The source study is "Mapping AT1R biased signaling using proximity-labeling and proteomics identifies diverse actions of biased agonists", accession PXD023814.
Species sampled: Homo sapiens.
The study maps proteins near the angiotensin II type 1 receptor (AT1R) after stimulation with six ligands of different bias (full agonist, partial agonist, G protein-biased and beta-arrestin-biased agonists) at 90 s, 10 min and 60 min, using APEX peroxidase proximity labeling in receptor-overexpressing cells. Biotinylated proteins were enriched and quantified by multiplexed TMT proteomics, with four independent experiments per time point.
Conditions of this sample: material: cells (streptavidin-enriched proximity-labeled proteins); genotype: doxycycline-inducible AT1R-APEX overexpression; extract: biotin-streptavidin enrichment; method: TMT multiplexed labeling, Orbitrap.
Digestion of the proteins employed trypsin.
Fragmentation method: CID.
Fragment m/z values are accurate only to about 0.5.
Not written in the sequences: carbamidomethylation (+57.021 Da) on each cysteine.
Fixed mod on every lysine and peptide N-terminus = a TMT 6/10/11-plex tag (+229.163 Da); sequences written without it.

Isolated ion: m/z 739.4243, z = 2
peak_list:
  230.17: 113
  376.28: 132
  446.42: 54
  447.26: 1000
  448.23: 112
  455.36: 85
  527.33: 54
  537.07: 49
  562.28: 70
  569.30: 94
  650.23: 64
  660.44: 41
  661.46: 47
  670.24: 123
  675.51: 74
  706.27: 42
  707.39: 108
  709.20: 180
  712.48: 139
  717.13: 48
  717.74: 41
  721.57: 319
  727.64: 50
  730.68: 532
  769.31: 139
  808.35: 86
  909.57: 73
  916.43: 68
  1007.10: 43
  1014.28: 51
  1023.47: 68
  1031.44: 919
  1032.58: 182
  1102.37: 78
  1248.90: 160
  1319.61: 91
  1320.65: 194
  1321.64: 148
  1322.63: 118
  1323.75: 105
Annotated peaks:
  376.28 y1
  447.26 y2
  448.23 y2 isotope
  455.36 b2 or y6^2
  562.28 y3
  569.30 b3
  670.24 b4
  709.20 y4
  730.68 parent-H2O^2
  769.31 b5
  808.35 y5
  909.57 y6
  916.43 b6
  1014.28 b7-NH3
  1023.47 y7
  1031.44 b7
  1032.58 b7 isotope
  1102.37 b8
Leading candidate: PQNTVFDAK, near certain, 99%
Mods: only the fixed ones | Precursor mass error: -0.1 ppm | Intensity explained: 66% | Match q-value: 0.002 | Order not shown by the fragments: P1-Q2